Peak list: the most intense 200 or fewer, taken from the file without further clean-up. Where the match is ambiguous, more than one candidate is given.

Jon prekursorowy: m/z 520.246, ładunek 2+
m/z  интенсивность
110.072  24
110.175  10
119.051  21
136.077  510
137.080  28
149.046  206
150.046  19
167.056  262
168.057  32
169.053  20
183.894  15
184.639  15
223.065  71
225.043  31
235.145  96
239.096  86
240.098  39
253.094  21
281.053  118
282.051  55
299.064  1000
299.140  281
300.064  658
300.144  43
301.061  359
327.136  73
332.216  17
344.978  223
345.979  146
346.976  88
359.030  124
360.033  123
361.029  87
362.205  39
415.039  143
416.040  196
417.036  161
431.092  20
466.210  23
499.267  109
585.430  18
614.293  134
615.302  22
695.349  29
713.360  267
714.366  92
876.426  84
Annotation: y3 +NTK 362.21 | y4 +H 499.27 | y5 +D 614.29 | y6 +V 713.36 | y7 +Y 876.43 | b2 +YY 327.14 | y6-H2O 695.35 | a2 299.14 | int VDHN 466.21 | imm H 110.07 | imm Y 136.08 | imm Y M+1 137.08 | a2 M+1 300.14 | y5 M+1 615.30 | y6 M+1 714.37
Candidate: YYVDHNTK
Confidence: very strong, 99%
Formula: C47H66N12O15
Explained intensity: 28%
Bond coverage: 5 of 7
Taxon: Homo sapiens
Measured neutral mass: 1038.477 Da
Order not fixed by the main ion series: N6-K8

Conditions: Taxonomy: Homo sapiens. The spectra were recorded with HCD fragmentation.